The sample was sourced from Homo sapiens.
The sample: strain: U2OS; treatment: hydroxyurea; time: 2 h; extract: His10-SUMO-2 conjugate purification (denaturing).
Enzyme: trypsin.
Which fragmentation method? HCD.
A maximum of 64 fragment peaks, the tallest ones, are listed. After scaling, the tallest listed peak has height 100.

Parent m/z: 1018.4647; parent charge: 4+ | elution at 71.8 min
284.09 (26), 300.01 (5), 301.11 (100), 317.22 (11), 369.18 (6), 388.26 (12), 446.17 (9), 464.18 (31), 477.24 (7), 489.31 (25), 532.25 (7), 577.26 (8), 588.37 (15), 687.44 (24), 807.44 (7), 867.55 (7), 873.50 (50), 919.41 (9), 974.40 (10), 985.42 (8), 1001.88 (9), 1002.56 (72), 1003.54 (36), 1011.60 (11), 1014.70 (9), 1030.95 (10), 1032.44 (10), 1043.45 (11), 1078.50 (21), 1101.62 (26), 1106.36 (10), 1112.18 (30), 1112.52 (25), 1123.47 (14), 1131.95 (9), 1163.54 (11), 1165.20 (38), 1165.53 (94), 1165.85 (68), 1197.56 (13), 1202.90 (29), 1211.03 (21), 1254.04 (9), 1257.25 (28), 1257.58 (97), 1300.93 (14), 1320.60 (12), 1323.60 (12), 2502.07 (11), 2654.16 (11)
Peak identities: b3 = 301.11, y32(3+)+i = 1257.58, y30(3+)+i = 1165.53, y10 = 1002.56, y9 = 873.50, y30(3+) = 1165.20, b4 = 464.18, y31(3+) = 1202.90, y32(3+) = 1257.25, y11 = 1101.62, b3-NH3 = 284.09, y5 = 489.31, y7 = 687.44, y6 = 588.37, y4 = 388.26, y3 = 317.22, b4-H2O = 446.17, b5 = 577.26
Assignment: NGEYLC(cam)TLDYQRMYGTRC(cam)HGC(cam)GEFVEGEVVTALGK isolated at M+1
Probability correct: 0.90
PTMs: carbamidomethylation on C6, carbamidomethylation on C18 and carbamidomethylation on C21; Chemical formula: C173H265N49O57S4; Share of listed intensity explained: 60%; From protein: Actin-binding LIM protein 1 (ABLIM1, O14639); Residues: 141-175; Order not fixed by the main ion series: N1-E3, C6-F24, G27-E28, L33-K35